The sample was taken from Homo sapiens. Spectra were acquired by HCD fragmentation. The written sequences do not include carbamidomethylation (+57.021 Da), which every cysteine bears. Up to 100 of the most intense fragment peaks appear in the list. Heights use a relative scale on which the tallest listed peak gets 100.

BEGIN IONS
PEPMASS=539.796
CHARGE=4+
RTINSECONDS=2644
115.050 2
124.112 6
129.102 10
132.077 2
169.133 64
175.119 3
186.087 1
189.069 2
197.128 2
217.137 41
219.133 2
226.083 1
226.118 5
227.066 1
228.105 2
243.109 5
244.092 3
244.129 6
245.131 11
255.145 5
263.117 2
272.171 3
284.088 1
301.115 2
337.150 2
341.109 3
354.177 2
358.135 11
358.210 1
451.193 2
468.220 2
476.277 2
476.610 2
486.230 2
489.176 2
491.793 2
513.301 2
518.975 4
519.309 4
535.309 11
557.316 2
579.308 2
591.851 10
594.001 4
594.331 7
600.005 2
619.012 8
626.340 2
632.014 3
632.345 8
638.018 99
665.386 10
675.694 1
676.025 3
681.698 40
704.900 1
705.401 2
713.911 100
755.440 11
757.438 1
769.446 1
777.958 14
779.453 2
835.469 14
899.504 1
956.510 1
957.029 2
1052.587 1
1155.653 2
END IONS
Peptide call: LMGGQDKPFLSARPSTVVPR
Estimated confidence: confident
Other candidates: none found
Share of listed intensity explained: 85%
Bond coverage: 14 of 19
Protein match: Killer cell immunoglobulin-like receptor 3DL2 (KIR3DL2, P43630)
Position in protein: 22-41
Stretches of unproven order: A12-R13, P14-V18
Ions assigned: int(GG) 115.050, int(VP-CO) 169.133, y1 175.119, int(GQ) 186.087, int(MG) 189.069, int(VP) 197.128, a2 217.137, int(GGQ) 243.109, int(QD) 244.092, int(DK) 244.129, b2 245.131, y2-NH3 255.145, y2 272.171, int(GQD) 301.115, int(GGQD) 358.135, int(PFL) 358.210, y13^3 476.277, y13^3 iso1 476.610, y9^2 491.793, y14^3 518.975, y14^3 iso1 519.309, y10^2 535.309, y15^3 557.316, y11^2 591.851, y16^3 600.005, y17^3 619.012, y18^3 638.018, y12^2 665.386, y19^3 681.698, y13-H2O^2 704.900, y13-NH3^2 705.401, y13^2 713.911, y7 755.440, y14-NH3^2 769.446, y14^2 777.958, y15^2 835.469, y16^2 899.504, y10-NH3 1052.587